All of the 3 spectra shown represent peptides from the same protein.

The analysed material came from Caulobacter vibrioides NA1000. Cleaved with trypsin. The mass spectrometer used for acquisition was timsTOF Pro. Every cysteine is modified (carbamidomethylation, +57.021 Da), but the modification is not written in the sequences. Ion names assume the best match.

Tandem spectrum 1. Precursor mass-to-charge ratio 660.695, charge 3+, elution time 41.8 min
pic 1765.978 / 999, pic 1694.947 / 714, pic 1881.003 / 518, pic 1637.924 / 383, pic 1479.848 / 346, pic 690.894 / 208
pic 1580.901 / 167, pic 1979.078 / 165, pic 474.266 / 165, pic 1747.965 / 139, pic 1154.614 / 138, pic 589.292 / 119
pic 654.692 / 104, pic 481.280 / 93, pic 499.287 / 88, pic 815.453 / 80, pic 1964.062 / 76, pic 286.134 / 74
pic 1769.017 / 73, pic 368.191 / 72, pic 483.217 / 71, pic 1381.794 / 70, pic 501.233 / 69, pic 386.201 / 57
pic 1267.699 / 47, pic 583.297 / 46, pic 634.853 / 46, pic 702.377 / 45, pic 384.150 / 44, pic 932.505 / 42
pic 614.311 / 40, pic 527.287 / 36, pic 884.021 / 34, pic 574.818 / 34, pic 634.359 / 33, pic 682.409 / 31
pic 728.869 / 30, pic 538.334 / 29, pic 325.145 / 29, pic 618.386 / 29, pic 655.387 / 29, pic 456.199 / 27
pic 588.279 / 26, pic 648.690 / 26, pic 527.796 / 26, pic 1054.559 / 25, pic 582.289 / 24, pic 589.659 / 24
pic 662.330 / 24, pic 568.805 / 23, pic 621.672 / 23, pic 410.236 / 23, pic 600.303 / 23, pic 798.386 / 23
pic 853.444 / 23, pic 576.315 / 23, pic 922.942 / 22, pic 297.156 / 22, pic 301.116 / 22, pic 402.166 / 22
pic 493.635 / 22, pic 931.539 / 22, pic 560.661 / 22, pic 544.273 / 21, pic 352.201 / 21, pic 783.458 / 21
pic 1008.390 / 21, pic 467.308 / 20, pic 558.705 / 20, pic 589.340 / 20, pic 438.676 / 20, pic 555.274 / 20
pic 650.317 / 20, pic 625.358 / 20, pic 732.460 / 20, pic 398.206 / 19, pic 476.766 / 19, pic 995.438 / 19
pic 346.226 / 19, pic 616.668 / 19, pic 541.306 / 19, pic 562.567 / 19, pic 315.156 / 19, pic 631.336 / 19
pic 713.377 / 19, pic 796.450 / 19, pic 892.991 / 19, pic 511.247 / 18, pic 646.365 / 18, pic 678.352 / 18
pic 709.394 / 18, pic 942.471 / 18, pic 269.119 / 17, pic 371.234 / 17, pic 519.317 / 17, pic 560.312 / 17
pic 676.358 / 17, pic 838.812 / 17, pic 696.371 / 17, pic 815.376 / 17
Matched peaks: int(DAGG) (301.12), y4 (474.27), y8(2+) (476.77), b6-H2O (483.22), b6 (501.23), y9(2+) (527.29), y10-H2O(2+) (568.81), b7-H2O (582.29), y5 (589.29), b7 (600.30), y11(2+) (634.36), parent-H2O(3+) (654.69), y12(2+) (690.89), y6 (702.38), b8 (713.38), y7 (815.45), y10 (1154.61), y11 (1267.70), y13 (1479.85), y14 (1580.90), y15 (1637.92), y16 (1694.95), y17-H2O (1747.97), y17 (1765.98), y18 (1881.00)
Match: VDAGGTVILTTHILDVAER
Assignment confidence: 99%

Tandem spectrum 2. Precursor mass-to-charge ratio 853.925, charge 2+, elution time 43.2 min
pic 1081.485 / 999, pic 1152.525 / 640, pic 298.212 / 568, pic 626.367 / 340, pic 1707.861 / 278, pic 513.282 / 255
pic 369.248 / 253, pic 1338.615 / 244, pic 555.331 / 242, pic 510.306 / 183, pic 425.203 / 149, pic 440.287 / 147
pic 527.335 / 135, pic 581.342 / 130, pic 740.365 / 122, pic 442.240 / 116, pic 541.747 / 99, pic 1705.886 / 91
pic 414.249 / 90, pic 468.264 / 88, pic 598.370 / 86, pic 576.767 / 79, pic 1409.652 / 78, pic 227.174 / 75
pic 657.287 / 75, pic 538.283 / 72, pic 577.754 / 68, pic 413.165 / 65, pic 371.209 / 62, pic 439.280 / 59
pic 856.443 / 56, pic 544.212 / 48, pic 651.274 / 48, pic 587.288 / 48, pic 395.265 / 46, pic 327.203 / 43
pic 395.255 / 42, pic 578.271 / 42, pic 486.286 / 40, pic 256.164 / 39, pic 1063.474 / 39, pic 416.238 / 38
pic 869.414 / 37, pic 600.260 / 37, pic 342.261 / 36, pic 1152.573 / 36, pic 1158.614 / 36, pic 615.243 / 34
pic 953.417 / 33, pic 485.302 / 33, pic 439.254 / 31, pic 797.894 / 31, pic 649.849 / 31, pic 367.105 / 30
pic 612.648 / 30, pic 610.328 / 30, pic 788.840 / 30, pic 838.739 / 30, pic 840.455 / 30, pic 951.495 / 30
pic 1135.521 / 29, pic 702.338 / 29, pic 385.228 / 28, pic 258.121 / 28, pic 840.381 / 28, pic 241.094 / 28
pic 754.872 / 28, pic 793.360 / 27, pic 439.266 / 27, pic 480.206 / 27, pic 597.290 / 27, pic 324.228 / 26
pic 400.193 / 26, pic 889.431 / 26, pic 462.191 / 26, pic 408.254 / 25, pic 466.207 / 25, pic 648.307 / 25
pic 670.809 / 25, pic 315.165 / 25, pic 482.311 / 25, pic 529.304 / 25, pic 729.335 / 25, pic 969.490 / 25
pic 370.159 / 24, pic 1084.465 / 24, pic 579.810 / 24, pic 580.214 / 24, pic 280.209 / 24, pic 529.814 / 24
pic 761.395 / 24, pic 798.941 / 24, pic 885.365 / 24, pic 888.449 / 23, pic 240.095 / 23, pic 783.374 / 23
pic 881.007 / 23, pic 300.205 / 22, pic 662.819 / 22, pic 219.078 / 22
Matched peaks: int(LL) (227.17), b3 (298.21), b4 (369.25), int(LAW) (371.21), int(APDE) (413.17), y3 (425.20), a5 (527.34), y4 (538.28), b5 (555.33), y10(2+) (576.77), a6 (598.37), b6 (626.37), int(PDEAMI) (657.29), y6 (740.37), y7 (869.41), y9-H2O (1063.47), y9 (1081.49), y10 (1152.53), y11 (1338.62), y12 (1409.65)
Match: ALLAWAPDEAMIYDK
Assignment confidence: 99%

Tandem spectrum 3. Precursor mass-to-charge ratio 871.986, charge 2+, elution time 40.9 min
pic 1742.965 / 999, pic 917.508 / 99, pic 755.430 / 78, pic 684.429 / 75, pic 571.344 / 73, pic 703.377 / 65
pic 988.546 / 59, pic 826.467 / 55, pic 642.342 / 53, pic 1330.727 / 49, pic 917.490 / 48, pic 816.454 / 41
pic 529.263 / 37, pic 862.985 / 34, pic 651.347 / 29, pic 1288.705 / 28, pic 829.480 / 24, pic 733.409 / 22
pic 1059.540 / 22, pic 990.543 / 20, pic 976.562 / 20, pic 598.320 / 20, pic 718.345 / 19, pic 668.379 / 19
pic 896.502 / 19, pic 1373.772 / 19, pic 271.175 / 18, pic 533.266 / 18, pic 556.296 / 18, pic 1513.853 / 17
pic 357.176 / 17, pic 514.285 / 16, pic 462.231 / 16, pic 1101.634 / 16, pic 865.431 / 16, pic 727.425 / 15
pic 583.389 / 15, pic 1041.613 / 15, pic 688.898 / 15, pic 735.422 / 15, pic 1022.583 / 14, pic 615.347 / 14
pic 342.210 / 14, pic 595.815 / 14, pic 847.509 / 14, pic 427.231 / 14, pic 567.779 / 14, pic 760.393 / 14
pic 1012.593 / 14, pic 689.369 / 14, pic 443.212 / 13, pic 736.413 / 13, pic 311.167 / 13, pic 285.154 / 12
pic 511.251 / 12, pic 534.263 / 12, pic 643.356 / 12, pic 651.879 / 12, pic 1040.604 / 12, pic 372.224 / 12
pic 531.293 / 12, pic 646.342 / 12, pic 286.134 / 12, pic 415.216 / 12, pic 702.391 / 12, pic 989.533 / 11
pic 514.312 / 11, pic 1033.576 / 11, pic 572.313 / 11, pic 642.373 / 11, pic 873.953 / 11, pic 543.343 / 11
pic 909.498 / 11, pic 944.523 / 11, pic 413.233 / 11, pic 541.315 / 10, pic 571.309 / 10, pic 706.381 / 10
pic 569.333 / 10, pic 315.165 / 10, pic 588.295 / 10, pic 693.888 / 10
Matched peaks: b3 (271.18), int(AEEL) (443.21), y4 (462.23), b5-H2O (511.25), b5 (529.26), y5 (533.27), b6 (642.34), y6 (646.34), y7 (703.38), b7 (755.43), y8 (816.45), b8 (826.47), parent-H2O(2+) (862.99), b9-H2O (909.50), y9 (917.51), y10 (988.55), b10-H2O (1022.58), b10 (1040.60), b10+i (1041.61), y11 (1101.63), parent (1742.97)
Match: AKAEELLATLGLASEAR
Assignment confidence: 99%

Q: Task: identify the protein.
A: ABC transporter ATP-binding protein (CCNA_00881, A0A0H3C816).

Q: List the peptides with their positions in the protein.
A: ALLAWAPDEAMIYDK (80-94), AKAEELLATLGLASEAR (117-133), VDAGGTVILTTHILDVAER (185-203).

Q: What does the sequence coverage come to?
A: Covered residues: 51/250 (20%).